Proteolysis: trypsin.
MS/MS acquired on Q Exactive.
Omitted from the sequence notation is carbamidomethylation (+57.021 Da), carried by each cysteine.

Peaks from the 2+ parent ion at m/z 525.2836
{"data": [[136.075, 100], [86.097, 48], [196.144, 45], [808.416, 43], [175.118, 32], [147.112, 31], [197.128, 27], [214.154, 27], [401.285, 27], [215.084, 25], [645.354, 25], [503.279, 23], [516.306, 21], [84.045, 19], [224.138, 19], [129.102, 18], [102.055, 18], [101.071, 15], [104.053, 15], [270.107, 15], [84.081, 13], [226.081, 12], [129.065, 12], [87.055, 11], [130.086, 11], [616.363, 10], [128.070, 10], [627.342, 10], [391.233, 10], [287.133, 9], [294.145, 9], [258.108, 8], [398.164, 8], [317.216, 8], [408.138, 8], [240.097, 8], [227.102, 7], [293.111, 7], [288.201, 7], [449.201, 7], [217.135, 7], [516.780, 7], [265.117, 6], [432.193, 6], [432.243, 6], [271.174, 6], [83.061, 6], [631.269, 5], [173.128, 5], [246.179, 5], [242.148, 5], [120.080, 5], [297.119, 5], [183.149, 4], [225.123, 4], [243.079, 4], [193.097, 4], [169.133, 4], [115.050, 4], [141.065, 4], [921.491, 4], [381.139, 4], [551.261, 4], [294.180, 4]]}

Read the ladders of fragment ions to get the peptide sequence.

Taking the precursor at m/z 525.2836 with its charge of 2+, we get a neutral mass of 1048.553 Da.

y series, reading in from the C-terminus, initial value water plus a proton (19.018):
y1 175.118: +156.100 = R
y2 288.201: +113.083 = L/I
y3 401.285: +113.084 = L/I
y4 516.306: +115.021 = D
y5 645.354: +129.048 = E
y6 808.416: +163.062 = Y
y7 921.491: +113.075 = L/I
From the last y ion to the intact peptide (MH+): 128.07 = Q

The peptide comes out as QLYEDLIR, calculated mass 1048.555 Da. The steps do not tell L from I, so the letters chosen there are not shown by the ladders.

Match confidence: 99%
Fragment matches: Y immonium = 136.08, L/I immonium = 86.10, y6 = 808.42, y1 = 175.12, a2 = 214.15, y3 = 401.29, y5 = 645.35, y4 = 516.31, E-H2O immonium = 84.05, b2-H2O = 224.14, E immonium = 102.06, a1 = 101.07, y5-H2O = 627.34, YED internal = 408.14, YE internal = 293.11, y2 = 288.20, YE-CO internal = 265.12, y2-NH3 = 271.17, b5-H2O = 631.27, b2 = 242.15, b2-NH3 = 225.12, y7 = 921.49